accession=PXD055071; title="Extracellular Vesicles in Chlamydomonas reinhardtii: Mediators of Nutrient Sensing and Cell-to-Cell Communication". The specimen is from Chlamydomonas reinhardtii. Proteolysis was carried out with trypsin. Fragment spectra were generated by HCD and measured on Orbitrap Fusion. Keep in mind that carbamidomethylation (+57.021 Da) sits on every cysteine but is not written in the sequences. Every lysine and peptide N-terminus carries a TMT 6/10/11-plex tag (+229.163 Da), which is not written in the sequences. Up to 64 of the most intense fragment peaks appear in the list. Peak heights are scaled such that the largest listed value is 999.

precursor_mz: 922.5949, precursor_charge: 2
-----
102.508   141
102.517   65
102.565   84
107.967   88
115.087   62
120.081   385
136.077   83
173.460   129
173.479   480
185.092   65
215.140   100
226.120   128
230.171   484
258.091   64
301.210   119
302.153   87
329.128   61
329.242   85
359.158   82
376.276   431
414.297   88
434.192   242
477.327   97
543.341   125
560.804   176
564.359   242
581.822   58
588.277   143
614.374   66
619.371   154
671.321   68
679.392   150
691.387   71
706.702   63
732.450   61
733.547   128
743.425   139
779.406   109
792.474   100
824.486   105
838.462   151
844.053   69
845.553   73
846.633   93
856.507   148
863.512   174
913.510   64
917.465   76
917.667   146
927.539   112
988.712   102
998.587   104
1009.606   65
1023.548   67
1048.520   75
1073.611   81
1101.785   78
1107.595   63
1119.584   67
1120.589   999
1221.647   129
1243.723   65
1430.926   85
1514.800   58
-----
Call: AIEAELAALKK
Reliability: high, 99%
Cleavages seen: 10 of 10
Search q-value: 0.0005
Neutral mass: 1843.175 Da
Stretches of unproven order: none
Peak labels: cleaved tag = 230.171; b1 = 301.210; y1 = 376.276; b2 = 414.297; b3 = 543.341; b4 = 614.374; y2 = 733.547; b5 = 743.425; y3 = 846.633; b6 = 856.507; y4 = 917.667; b7 = 927.539; y5 = 988.712; b8 = 998.587; y6 = 1101.785; y9 = 1430.926